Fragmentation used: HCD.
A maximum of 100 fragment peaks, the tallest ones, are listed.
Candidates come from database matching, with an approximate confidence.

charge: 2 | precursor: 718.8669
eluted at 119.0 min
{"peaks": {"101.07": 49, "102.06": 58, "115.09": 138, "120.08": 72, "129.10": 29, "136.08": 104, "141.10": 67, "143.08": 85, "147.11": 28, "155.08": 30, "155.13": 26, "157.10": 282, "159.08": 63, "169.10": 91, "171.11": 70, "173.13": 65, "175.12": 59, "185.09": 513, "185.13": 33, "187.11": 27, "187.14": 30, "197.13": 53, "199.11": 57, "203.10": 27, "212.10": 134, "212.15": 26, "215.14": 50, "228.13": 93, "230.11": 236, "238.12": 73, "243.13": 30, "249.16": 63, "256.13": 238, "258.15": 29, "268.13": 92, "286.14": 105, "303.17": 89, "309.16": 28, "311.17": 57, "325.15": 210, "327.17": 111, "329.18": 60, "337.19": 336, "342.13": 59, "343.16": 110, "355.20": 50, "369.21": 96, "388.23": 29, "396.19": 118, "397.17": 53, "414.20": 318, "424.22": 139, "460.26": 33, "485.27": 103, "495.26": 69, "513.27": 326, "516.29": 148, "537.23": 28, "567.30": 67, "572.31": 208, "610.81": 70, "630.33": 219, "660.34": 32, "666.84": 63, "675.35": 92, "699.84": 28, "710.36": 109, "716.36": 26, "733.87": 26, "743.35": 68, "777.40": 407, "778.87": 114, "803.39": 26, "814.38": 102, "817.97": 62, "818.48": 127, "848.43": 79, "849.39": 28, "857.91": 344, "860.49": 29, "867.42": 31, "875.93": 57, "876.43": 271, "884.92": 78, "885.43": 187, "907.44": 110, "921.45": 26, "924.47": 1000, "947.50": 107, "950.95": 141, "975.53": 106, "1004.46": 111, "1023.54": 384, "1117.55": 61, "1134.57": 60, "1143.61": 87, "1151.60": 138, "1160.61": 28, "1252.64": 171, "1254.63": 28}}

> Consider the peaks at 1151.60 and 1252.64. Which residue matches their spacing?
That is a gap of 101.04, so it matches threonine (T) (residue mass 101.05).

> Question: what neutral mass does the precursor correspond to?
Take the m/z, subtract 1.00728, multiply what remains by 2, and you get 1435.719 Da.

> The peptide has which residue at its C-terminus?
Arginine, i.e. R.

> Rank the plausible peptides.
SPTQVFFNGANVR (confidence 99%)

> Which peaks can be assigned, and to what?
175.12 y1 | 388.23 y3 | 516.29 y5 | 630.33 y6 | 777.40 y7 | 924.47 y8 | 1023.54 y9 | 1151.60 y10 | 1252.64 y11 | 675.35 y12^2 | 185.09 b2 | 286.14 b3 | 414.20 b4 | 513.27 b5 | 660.34 b6 | 921.45 b8 | 907.44 y8-NH3 | 1134.57 y10-NH3 | 666.84 y12-NH3^2 | 268.13 b3-H2O | 396.19 b4-H2O | 397.17 b4-NH3 | 495.26 b5-H2O | 157.10 a2 | 258.15 a3 | 485.27 a5 | 710.36 precursor-NH3^2 | 171.11 internal-PT-CO | 199.11 internal-PT | 212.10 internal-TQ-H2O | 228.13 internal-QV | 230.11 internal-TQ | 309.16 internal-PTQ-H2O | 311.17 internal-TQV-H2O | 327.17 internal-PTQ | 329.18 internal-TQV | 101.07 imm. Q | 120.08 imm. F

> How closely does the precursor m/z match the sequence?
The theoretical m/z is 718.8677, which gives an error of -1.1 ppm.

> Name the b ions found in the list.
b2, b3, b4, b5, b6 and b8.

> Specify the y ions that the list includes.
y1, y3, y5, y6, y7, y8, y9, y10, y11 and y12.

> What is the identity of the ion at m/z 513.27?
m/z 513.27 represents b5, namely the first 5 residues (SPTQV), charge 1+.